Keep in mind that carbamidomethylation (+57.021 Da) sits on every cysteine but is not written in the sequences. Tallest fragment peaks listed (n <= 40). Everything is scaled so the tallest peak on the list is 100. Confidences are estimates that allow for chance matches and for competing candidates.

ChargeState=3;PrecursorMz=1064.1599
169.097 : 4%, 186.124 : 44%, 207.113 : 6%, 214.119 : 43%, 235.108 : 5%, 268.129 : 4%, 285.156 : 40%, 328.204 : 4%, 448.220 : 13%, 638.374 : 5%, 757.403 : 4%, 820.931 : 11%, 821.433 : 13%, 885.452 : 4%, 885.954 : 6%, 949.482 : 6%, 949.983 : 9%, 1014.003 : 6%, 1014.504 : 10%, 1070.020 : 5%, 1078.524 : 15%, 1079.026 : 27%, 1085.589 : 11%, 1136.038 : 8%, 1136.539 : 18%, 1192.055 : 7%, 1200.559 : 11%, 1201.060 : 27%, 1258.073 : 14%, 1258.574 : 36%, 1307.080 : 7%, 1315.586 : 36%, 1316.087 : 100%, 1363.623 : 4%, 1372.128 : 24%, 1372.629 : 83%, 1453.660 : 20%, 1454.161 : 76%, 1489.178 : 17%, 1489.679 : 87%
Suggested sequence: NVAYIDDEDEEQEGAAQLDEMGLPVQRR, probability 0.99
Share of listed intensity explained: 71% | Backbone bonds with an ion: 14 of 27 | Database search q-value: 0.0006 | From protein: DNA replication licensing factor MCM2 (MCM2, P29469) | Position in protein: 125-152 | Order not fixed by the main ion series: N1-V2, G14-D19, E20-L23, P24-R28
What each peak is:
186.124 → a2
207.113 → int. AY-CO
214.119 → b2
235.108 → int. AY
268.129 → b3-NH3
285.156 → b3
328.204 → y5(2+)
448.220 → b4
638.374 → y5-NH3
820.931 → y15(2+)
821.433 → y15(2+) isotope
885.452 → y16(2+)
885.954 → y16(2+) isotope
949.482 → y17(2+)
949.983 → y17(2+) isotope
1014.003 → y18(2+)
1014.504 → y18(2+) isotope
1070.020 → y19-NH3(2+)
1078.524 → y19(2+)
1079.026 → y19(2+) isotope
1085.589 → y9
1136.038 → y20(2+)
1136.539 → y20(2+) isotope
1192.055 → y21-NH3(2+)
1200.559 → y21(2+)
1201.060 → y21(2+) isotope
1258.073 → y22(2+)
1258.574 → y22(2+) isotope
1307.080 → y23-NH3(2+)
1315.586 → y23(2+)
1316.087 → y23(2+) isotope
1363.623 → y24-NH3(2+)
1372.128 → y24(2+)
1453.660 → y25(2+)
1489.178 → y26(2+)

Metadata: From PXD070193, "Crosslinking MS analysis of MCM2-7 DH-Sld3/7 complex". Taxon: Saccharomyces cerevisiae. Experimental condition: run type: fraction series; material: purified MCM2-7 double hexamer-Sld3/Sld7 protein complex; treatment: BS3 crosslinking; dose: 5 mM BS3; extract: tryptic peptides, size exclusion enriched crosslinked peptides; fraction: SEC fraction 8. Protease for the digest: trypsin. Note that the instrument was Orbitrap Fusion Lumos.